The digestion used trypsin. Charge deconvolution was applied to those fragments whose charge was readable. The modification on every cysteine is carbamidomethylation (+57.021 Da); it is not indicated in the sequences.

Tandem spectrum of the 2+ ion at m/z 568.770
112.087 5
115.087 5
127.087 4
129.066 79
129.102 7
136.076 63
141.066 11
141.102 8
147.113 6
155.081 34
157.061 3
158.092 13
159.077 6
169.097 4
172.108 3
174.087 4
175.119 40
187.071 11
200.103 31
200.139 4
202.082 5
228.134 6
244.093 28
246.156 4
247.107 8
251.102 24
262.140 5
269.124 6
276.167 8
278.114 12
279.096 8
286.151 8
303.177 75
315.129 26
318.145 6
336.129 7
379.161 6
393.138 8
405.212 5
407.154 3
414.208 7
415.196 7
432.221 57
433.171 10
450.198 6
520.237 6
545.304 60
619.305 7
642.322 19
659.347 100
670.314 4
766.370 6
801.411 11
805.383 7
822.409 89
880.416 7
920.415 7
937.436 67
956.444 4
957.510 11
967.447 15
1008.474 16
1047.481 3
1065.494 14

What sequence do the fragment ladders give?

The neutral mass is 1135.525 Da for the 2+ precursor at m/z 568.770.

Beginning at water plus a proton (19.018), read the y ions from the C-terminus:
y1 175.119: +156.101 = R
y2 246.156: +71.037 = A
y3 303.177: +57.021 = G
y4 432.221: +129.044 = E
y5 545.304: +113.083 = L/I
y6 659.347: +114.043 = N
y7 822.409: +163.062 = Y
y8 937.436: +115.027 = D
y9 1008.474: +71.038 = A
y10 1065.494: +57.020 = G
Last y ion to MH+: 71.04 = A

The b series goes from the N-terminus, and its starting value is a proton (1.007):
b ion 129.066: +128.059 = a gap that may be Q, or A + G (this step gives no order)
b ion 200.103: +71.037 = A
b ion 315.129: +115.026 = D

AGADYNLEGAR is the matched peptide, and its calculated mass is 1135.526 Da. Telling L from I takes more than these masses.

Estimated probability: 99%
Fragment annotation: 112.087 (R-17 immonium); 129.066 (b2); 136.076 (Y immonium); 158.092 (y1-17); 159.077 (AD-28 internal); 172.108 (a3); 175.119 (y1); 187.071 (AD internal); 200.103 (b3); 200.139 (NL-28 internal); 228.134 (NL internal); 244.093 (GAD internal); 246.156 (y2); 251.102 (DY-28 internal); 278.114 (YN internal); 279.096 (DY internal); 286.151 (y3-17); 303.177 (y3); 315.129 (b4); 393.138 (DYN internal); 407.154 (GADY internal); 414.208 (y4-18); 415.196 (y4-17); 432.221 (y4); 520.237 (YNLE internal); 545.304 (y5); 642.322 (y6-17); 659.347 (y6); 805.383 (y7-17); 822.409 (y7); 920.415 (y8-17); 937.436 (y8); 1008.474 (y9); 1047.481 (y10-18); 1065.494 (y10)